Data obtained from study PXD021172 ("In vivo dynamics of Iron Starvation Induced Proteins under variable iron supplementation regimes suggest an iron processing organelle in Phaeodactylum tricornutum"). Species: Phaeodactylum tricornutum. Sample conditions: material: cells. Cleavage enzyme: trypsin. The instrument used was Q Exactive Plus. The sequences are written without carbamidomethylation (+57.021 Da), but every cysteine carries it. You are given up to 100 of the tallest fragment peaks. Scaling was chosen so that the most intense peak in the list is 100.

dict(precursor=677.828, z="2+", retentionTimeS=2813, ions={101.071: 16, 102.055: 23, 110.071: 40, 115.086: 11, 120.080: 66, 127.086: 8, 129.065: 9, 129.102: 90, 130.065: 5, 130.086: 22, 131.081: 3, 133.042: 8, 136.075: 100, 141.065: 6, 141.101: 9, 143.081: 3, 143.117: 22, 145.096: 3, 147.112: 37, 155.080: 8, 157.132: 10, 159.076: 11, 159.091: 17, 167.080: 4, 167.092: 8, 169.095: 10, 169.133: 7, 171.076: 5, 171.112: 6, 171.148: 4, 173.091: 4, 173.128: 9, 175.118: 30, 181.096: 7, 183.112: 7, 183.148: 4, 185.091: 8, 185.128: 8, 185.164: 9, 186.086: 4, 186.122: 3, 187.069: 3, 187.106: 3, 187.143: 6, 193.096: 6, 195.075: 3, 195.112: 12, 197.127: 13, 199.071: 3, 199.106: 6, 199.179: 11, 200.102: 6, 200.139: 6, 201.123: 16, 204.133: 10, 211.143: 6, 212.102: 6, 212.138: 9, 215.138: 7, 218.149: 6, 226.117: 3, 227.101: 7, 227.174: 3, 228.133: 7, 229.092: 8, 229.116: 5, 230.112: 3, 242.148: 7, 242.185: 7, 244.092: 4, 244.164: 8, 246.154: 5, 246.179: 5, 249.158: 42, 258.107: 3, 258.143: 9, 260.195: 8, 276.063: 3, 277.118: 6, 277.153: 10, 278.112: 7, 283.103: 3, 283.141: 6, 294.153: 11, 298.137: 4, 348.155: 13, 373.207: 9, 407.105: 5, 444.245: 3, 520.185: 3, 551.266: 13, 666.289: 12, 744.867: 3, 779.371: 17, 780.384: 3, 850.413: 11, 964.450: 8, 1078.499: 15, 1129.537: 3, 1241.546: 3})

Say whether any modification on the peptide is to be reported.
No reportable modification.

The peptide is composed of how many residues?
11 residues long.

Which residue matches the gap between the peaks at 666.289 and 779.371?
gap=113.082; residue=leucine or isoleucine (L/I); residue mass=113.084

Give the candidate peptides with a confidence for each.
1. IYNNALDCMIK | 0.99

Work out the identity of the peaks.
147.112 y1 +K | 260.195 y2 +I | 551.266 y4 +CM | 666.289 y5 +D | 779.371 y6 +L | 850.413 y7 +A | 964.450 y8 +N | 1078.499 y9 +N | 1241.546 y10 +Y | 277.153 b2 +IY | 129.102 y1-H2O | 130.086 y1-NH3 | 242.185 y2-H2O | 249.158 a2 | 407.105 internal DCM | 520.185 internal LDCM | 133.042 immonium C(cam) | 136.075 immonium Y

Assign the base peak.
m/z 136.075 is identified as immonium Y, representing the immonium ion of tyrosine.

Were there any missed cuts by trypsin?
None were missed.

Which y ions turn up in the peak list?
y1, y2, y4, y5, y6, y7, y8, y9 and y10.

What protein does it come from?
Uncharacterized protein (PTTT1_LOCUS12726, A0A8J9S1X8), residues 201 to 211.